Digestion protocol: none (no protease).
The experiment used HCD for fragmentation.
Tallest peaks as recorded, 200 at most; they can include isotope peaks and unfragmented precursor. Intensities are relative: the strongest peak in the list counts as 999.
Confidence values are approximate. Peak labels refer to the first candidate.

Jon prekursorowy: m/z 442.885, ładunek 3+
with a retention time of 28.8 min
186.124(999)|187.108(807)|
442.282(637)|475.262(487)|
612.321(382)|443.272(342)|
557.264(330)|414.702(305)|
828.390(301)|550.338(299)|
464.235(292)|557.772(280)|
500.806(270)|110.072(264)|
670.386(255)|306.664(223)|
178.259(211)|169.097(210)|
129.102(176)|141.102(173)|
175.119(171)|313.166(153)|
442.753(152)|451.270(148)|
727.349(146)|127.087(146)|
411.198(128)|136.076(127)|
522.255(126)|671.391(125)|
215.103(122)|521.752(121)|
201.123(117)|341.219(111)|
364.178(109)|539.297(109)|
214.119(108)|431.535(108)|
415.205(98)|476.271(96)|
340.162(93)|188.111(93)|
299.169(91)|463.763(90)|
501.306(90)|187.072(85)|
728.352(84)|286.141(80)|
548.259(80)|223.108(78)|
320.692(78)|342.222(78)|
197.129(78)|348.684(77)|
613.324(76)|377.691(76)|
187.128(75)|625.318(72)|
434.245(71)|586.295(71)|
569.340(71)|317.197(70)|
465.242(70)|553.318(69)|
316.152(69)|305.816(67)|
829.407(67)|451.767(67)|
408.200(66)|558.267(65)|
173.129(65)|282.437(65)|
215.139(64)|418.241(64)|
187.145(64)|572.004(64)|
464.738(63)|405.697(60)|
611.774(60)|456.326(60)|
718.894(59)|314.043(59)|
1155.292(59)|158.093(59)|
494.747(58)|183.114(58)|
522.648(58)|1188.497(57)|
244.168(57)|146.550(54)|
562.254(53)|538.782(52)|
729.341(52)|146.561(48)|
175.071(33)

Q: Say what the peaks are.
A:
| m/z | ion |
|---|---|
| 175.119 | y_1 |
| 317.197 | y_3 |
| 418.241 | y_4 |
| 475.262 | y_5 |
| 612.321 | y_6 |
| 306.664 | y_6^2+ |
| 727.349 | y_7 |
| 364.178 | y_7^2+ |
| 828.390 | y_8 |
| 414.702 | y_8^2+ |
| 464.235 | y_9^2+ |
| 521.752 | y_10^2+ |
| 557.264 | y_11^2+ |
| 214.119 | b_2 |
| 158.093 | y_1-NH3 |
| 405.697 | y_8-H2O^2+ |
| 548.259 | y_11-H2O^2+ |
| 186.124 | a_2 |
| 173.129 | internal VT-CO |
| 183.114 | internal VT-H2O |
| 187.072 | internal AD |
| 187.108 | internal DV-CO |
| 201.123 | internal VT |
| 215.103 | internal DV |
| 286.141 | internal VAD |
| 316.152 | internal DVT |
| 110.072 | Imm-H |
| 187.128 | a_2 iso1 |
| 188.111 | internal DV-CO iso1 |
| 415.205 | y_8^2+ iso1 |
| 464.738 | y_9^2+ iso1 |
| 465.242 | y_9^2+ iso2 |
| 522.255 | y_10^2+ iso1 |
| 613.324 | y_6 iso1 |
| 728.352 | y_7 iso1 |

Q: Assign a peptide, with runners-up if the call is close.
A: {"NVADVTDHGTAAR": "confident, 99%"}

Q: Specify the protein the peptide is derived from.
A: Centrosomal protein of 68 kDa (CEP68, Q76N32), residues 643 to 655.

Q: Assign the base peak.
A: The identity of the m/z 186.124 peak is a_2: the first 2 residues (NV), charge 1+, minus CO.

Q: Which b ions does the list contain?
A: b2.

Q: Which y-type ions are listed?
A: y1, y3, y4, y5, y6, y7, y8, y9, y10 and y11.